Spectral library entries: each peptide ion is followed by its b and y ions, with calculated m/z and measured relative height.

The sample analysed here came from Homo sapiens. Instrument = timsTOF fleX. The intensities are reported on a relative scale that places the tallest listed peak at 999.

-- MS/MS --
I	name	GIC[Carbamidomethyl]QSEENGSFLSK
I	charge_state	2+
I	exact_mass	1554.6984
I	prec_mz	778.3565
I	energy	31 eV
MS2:
331.143/639 [b3]
347.229/976 [y3]
459.202/999 [b4]
494.297/116 [y4]
546.234/685 [b5]
581.329/616 [y5]
638.351/604 [y6]
675.277/488 [b6]
804.319/360 [b7]
1097.511/383 [y10]

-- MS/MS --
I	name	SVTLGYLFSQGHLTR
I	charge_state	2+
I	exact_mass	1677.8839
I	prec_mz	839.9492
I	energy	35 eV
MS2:
288.155/631 [b3]
389.251/683 [y3]
458.261/815 [b5]
526.310/517 [y4]
583.331/639 [y5]
711.390/535 [y6]
734.408/683 [b7]
798.422/307 [y7]
945.490/552 [y8]
1058.574/88 [y9]
1096.567/570 [b10]
1153.589/456 [b11]
1221.637/228 [y10]
1278.659/464 [y11]
1290.648/999 [b12]
1391.743/202 [y12]
1504.779/841 [b14]

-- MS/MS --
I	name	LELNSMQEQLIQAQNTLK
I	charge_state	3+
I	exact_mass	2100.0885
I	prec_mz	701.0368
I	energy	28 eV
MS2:
361.245/270 [y3]
401.725/455 [y7^2+]
458.267/399 [y8^2+]
475.287/421 [y4]
557.293/292 [b5]
578.838/449 [y10^2+]
603.346/281 [y5]
674.383/629 [y6]
688.333/185 [b6]
802.442/999 [y7]
816.392/522 [b7]
816.425/561 [y14^2+]
915.526/618 [y8]
929.988/539 [y16^2+]
945.435/56 [b8]
994.510/51 [y17^2+]
1028.610/258 [y9]
1073.493/410 [b9]
1186.577/314 [b10]
1299.661/56 [b11]

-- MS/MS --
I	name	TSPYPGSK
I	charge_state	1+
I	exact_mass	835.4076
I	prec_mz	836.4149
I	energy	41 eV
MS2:
388.219/625 [y4]
449.203/69 [b4]
551.282/488 [y5]
603.277/313 [b6]
648.335/999 [y6]
690.309/381 [b7]

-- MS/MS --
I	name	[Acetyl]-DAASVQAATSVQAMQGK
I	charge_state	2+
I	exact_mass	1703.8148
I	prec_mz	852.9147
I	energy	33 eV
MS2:
463.233/596 [y4]
534.270/160 [y5]
662.329/705 [y6]
756.352/739 [b8]
848.429/76 [y8]
949.477/999 [y9]
1171.559/672 [b12]

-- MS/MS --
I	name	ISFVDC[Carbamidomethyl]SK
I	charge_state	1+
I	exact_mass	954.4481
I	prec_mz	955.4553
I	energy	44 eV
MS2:
234.145/666 [y2]
394.175/999 [y3]
509.202/480 [y4]
562.287/294 [b5]
608.271/548 [y5]
722.318/450 [b6]